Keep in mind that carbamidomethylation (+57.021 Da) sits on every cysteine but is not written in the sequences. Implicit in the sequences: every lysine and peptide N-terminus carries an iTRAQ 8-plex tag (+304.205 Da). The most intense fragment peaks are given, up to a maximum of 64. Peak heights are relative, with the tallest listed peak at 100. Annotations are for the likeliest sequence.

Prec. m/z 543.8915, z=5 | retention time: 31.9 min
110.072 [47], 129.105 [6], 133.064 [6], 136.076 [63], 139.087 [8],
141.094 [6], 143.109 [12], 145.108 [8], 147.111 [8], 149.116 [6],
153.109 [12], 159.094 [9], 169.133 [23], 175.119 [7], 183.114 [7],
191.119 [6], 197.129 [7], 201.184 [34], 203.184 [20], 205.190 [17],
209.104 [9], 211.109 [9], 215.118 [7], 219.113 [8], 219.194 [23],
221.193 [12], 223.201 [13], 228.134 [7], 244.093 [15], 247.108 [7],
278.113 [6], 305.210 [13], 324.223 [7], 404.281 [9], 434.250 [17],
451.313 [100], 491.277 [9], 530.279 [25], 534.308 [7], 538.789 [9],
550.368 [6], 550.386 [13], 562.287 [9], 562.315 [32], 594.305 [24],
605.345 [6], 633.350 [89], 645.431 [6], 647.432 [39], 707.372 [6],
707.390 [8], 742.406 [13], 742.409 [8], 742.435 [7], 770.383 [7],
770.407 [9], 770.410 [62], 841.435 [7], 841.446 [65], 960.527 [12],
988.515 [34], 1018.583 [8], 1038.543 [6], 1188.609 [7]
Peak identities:
  110.072 immonium H
  136.076 immonium Y
  169.133 int. PV-CO
  191.119 int. AF-CO
  197.129 int. PV
  209.104 int. AH
  219.113 int. AF
  228.134 int. NL
  244.093 int. DQ
  278.113 int. YN
  305.210 whole tag
  324.223 y3++
  434.250 b1
  451.313 y1
  491.277 b2
  530.279 b8++
  550.386 y2
  562.315 b3
  594.305 b9++
  633.350 b4
  647.432 y3
  742.409 a5
  770.410 b5
  841.446 b6
  988.515 b7
First choice: EGAAHAFAQYNLDQFTPVK
Estimated probability: 99%
Elemental formula: C110[13C]14H187N31[15N]2O35 | Monoisotopic mass: 2714.4278 Da | Precursor mass error: -2.4 ppm | Intensity explained: 66% | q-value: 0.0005 | From protein: F-actin-capping protein subunit alpha-2 (CAPZA2, A0M8S9) | Stretches of unproven order: Y10-T16

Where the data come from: The sample was sourced from Felis catus. Sample conditions: time: 7 days post-infection. Protease for the digest: trypsin. MS instrument: TripleTOF 5600.